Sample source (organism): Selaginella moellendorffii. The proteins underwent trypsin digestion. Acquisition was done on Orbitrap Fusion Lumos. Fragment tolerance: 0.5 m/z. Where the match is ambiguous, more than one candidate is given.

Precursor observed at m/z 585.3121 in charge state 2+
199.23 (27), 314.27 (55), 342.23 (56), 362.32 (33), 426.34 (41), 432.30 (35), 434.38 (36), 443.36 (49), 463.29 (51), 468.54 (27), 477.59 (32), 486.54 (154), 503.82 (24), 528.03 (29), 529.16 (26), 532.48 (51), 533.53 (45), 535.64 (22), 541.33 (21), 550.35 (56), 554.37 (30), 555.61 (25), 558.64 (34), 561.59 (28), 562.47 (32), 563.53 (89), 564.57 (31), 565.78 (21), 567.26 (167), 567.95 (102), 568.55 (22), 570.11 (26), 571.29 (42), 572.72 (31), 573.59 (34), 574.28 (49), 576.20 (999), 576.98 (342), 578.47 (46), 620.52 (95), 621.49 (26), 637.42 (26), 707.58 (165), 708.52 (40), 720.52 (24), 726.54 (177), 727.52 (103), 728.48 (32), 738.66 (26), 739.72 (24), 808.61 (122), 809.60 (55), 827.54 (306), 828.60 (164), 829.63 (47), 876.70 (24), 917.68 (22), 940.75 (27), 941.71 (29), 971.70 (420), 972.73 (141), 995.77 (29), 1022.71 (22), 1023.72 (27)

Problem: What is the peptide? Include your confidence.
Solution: VVYTSSTSAVR (confident, 99%)

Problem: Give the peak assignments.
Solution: 199.23 b2; 362.32 b3; 432.30 y4; 463.29 b4; 486.54 y9^2; 532.48 b5-H2O; 550.35 b5; 576.20 precursor-H2O^2; 620.52 y6; 621.49 y6 13C; 637.42 b6; 707.58 y7; 708.52 y7 13C; 720.52 b7-H2O; 738.66 b7; 808.61 y8; 809.60 y8 13C; 971.70 y9; 972.73 y9 13C; 995.77 b10

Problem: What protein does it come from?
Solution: Flavanone 4-reductase (SELMODRAFT_233749, D8SDS9), residues 119 to 129 (shared; other genes: 1).

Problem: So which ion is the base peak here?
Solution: Peak m/z 576.20 -> precursor-H2O^2: the whole peptide after loss of water.